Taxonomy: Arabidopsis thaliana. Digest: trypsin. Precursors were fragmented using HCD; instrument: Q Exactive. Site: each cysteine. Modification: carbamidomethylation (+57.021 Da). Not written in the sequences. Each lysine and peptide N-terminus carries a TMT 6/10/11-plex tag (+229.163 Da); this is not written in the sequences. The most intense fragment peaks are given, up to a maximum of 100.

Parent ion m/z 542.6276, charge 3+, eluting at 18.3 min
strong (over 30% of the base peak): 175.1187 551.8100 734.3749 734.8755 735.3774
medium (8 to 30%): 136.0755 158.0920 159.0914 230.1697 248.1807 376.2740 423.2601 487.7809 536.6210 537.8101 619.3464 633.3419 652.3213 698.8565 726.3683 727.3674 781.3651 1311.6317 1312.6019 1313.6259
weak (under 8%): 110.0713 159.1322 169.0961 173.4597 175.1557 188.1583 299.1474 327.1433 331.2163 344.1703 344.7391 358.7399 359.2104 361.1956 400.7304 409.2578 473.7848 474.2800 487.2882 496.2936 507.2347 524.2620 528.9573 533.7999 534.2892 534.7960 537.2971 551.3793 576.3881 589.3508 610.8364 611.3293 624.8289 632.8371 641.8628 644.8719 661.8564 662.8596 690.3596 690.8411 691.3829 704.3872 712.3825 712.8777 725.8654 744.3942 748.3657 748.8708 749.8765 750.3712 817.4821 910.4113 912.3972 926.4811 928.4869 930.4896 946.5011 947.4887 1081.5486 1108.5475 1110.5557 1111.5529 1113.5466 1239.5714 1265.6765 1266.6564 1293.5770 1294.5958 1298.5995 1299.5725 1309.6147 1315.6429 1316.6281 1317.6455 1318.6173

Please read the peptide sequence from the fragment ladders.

In neutral form, the 3+ precursor at m/z 542.6276 has a mass of 1624.861 Da.

Starting from water plus a proton (19.018), the y series reads from the C-terminus:
y1 175.1187: +156.1009 = R
y2 361.1956: +186.0769 = W
y3 524.2620: +163.0664 = Y
y4 652.3213: +128.0593 = Q
y5 781.3651: +129.0438 = E
y6 910.4113: +129.0462 = E
MH+ exceeds the last y ion by 715.46, corresponding to maybe E + K(+229.16), after taking off the terminal +229.16; order not shown

b ions read from the N-terminal end; the starting point is a proton (1.007):
b1 359.2104: +358.2031 = E with the terminal +229.16
b? 1265.6765: +906.4661 = residues not identified by this step
The gap from the last b ion to the whole peptide (MH+, less water) is 342.18, which corresponds to maybe R + W; order not shown

From b 359.2104, y 910.4113 and the neutral mass: 357.25 = K(+229.16)

The peptide comes out as EKEEQYWR, calculated mass 1624.862 Da.

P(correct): 99%
Annotation: 136.0755: imm Y; 158.0920: y1-NH3+; 159.0914: imm W; 175.1187: y1+; 230.1697: tag ion; 331.2163: a1+; 344.1703: y2-NH3+; 358.7399: b2++; 359.2104: b1+; 361.1956: y2+; 423.2601: b3++; 487.7809: b4++; 507.2347: y3-NH3+; 524.2620: y3+; 536.6210: precursor-H2O+++; 551.8100: b5++; 624.8289: b6-NH3++; 633.3419: b6++; 652.3213: y4+; 781.3651: y5+; 910.4113: y6+; 1265.6765: b6+